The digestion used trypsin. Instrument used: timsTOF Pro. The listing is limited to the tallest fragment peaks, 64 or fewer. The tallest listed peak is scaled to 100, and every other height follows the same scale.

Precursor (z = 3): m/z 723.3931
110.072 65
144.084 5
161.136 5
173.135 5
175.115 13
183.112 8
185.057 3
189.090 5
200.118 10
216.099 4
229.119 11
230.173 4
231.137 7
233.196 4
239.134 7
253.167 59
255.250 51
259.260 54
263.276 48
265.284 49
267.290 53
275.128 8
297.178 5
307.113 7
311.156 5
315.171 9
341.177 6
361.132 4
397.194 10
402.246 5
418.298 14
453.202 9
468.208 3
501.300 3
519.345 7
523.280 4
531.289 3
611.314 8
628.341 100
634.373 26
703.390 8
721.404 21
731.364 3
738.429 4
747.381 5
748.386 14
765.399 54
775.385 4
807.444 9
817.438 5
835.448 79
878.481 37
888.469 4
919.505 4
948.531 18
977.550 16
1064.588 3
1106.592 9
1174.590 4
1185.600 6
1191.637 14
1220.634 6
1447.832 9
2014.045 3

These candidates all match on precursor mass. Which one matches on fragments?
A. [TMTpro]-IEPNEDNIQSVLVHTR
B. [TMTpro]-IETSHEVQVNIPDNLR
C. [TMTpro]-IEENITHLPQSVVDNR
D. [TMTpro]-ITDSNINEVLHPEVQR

The answer is [TMTpro]-ITDSNINEVLHPEVQR, option D. Totals of matched b and y ions: 1 for A, 2 for B, 1 for C and 14 for D.

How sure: very strong, 99%
Marked peaks:
y5: 628.34
b5: 835.45
immonium H: 110.07
y6: 765.40
y7: 878.48
b3: 634.37
b4: 721.40
b6: 948.53
y8: 977.55
b1: 418.30
EV internal: 229.12
y9: 1106.59
y5-17: 611.31
b4-18: 703.39
b2: 519.35
y10: 1220.63
y3: 402.25
b5-18: 817.44
b8-17: 1174.59
y4: 531.29